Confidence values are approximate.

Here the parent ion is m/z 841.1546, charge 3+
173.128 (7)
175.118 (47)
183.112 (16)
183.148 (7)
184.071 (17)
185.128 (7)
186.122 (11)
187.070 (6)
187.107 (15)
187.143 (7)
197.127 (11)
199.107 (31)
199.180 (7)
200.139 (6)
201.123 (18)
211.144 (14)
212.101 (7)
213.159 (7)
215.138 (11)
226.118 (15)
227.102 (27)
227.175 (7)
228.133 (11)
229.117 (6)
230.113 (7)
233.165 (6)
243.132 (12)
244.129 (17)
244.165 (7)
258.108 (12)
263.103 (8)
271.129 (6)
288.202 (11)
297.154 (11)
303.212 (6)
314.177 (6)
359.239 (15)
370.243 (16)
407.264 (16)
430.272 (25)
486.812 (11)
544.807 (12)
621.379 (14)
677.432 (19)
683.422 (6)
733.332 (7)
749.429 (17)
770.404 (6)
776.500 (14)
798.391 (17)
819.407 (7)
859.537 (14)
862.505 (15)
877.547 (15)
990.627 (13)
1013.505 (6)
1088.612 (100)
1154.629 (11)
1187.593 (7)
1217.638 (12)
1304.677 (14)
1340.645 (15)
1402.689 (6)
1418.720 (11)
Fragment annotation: {"y(1) +R": 175.118, "y(2) +L": 288.202, "y(3) +A": 359.239, "y(6) +QYV": 749.429, "y(7) +I": 862.505, "y(9) +PE": 1088.612, "y(9)^2": 544.807, "y(10) +E": 1217.638, "y(11) +S": 1304.677, "y(12) +N": 1418.720, "b(1) +[Carbamidomethyl]-K": 186.122, "b(3) +LA": 370.243, "b(6) +PPL": 677.432, "b(7) +V": 776.500, "b(8) +T": 877.547, "b(9) +L": 990.627, "b(8)-H2O": 859.537, "b(8)-H2O^2": 430.272, "b(9)-H2O^2": 486.812, "int(VT-CO)": 173.128, "int(VT-H2O)": 183.112, "int(PL-CO)": 183.148, "int(LA)": 185.128, "int(TL-CO)": 187.143, "int(TL-H2O)": 197.127, "int(EP-CO)": 199.107, "int(LL-CO)": 199.180, "int(LN-CO)": 200.139, "int(VT)": 201.123, "int(PL)": 211.144, "int(LV)": 213.159, "int(TL)": 215.138, "int(EP)": 227.102, "int(LL)": 227.175, "int(LN)": 228.133, "int(EI)": 243.132, "int(PPLV)": 407.264}
Call: [Carbamidomethyl]-KLAPPLVTLLNSEPEIQYVALR, strong
Mods: carbamidomethylation on the N-terminus
Monoisotopic mass: 2520.4316 Da
Intensity explained: 71%
Bond coverage: 15 of 21
Species: Phaeodactylum tricornutum

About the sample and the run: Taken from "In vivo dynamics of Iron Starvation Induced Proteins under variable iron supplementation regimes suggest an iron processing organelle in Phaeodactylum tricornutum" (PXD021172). The sample derives from Phaeodactylum tricornutum. The study follows the in vivo localisation of fluorescently tagged iron starvation induced proteins in the diatom Phaeodactylum tricornutum under different iron sources and iron status. A global proteomic analysis compared iron-deficient cells with iron-deficient cells exposed to the siderophore-analogue gallium-desferrichrome (Ga(III)-DFCH) to identify cellular responses to siderophores. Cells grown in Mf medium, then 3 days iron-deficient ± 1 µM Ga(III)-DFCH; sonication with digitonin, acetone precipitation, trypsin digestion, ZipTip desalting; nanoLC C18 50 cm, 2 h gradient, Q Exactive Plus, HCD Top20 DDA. Sample conditions: material: cells. Digested with trypsin. Mass spectrometer used: Q Exactive Plus.